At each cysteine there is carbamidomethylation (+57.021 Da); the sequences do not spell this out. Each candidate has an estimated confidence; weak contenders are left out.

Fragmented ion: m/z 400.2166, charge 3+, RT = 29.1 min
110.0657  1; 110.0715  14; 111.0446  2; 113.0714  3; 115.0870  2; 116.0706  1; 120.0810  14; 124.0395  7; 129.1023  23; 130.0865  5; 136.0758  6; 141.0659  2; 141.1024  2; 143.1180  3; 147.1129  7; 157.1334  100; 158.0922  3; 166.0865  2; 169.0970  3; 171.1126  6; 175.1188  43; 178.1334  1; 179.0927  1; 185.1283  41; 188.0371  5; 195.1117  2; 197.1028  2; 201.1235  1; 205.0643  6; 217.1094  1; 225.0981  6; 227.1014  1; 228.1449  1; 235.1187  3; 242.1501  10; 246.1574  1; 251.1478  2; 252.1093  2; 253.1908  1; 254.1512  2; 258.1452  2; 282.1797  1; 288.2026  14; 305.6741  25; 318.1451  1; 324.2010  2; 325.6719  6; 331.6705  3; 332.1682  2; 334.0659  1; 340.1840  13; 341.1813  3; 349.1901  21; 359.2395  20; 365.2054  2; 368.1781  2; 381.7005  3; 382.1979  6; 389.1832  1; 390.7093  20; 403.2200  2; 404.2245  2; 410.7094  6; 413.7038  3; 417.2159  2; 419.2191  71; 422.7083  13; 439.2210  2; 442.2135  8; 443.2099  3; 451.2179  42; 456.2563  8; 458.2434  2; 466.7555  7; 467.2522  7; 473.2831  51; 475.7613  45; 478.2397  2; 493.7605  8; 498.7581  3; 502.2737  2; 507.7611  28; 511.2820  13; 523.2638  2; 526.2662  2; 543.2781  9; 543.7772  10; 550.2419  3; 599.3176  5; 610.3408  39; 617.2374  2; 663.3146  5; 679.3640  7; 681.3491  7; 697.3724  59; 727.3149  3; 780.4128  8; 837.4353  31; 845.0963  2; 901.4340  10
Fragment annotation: y1+ +R 175.12 | y2+ +I 288.20 | y3+ +A 359.24 | y4+ +N 473.28 | y5+ +H 610.34 | y5++ 305.67 | y6+ +S 697.37 | y6++ 349.19 | y7++ +M[Oxidation] 422.71 | y8+ +G 901.43 | y8++ 451.22 | y9++ +L 507.76 | y10++ +A 543.28 | b2+ +LA 185.13 | b5+ +LGM[Oxidation] 502.27 | y1-NH3+ 158.09 | y4-NH3+ 456.26 | y6-H2O+ 679.36 | y6-H2O++ 340.18 | y7-CH4SO+ 780.41 | y7-CH4SO++ 390.71 | y7-H2O++ 413.70 | y8-CH4SO+ 837.44 | y8-CH4SO++ 419.22 | y8-H2O++ 442.21 | y9-CH4SO++ 475.76 | y9-H2O++ 498.76 | y10-CH4SO++ 511.28 | a2+ 157.13 | internal-LG-CO 143.12 | internal-LG 171.11 | internal-SH-CO 197.10 | internal-GM[Oxidation] 205.06 | internal-SH 225.10 | internal-ALG 242.15 | internal-HN 252.11 | internal-LGM[Oxidation] 318.15 | internal-ALGM[Oxidation] 389.18 | H immonium 110.07 | y10++ 13C 543.78
Peptide: LALGM[Oxidation]SHNAIR (confident)
Elemental formula: C50H87N17O15S; Theoretical neutral mass: 1197.6288 Da; Mass error: -0.7 ppm; Matched intensity: 80%; Bonds covered: 10 of 10; Organism: Homo sapiens

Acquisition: Sample origin: Homo sapiens. Fragmentation | HCD.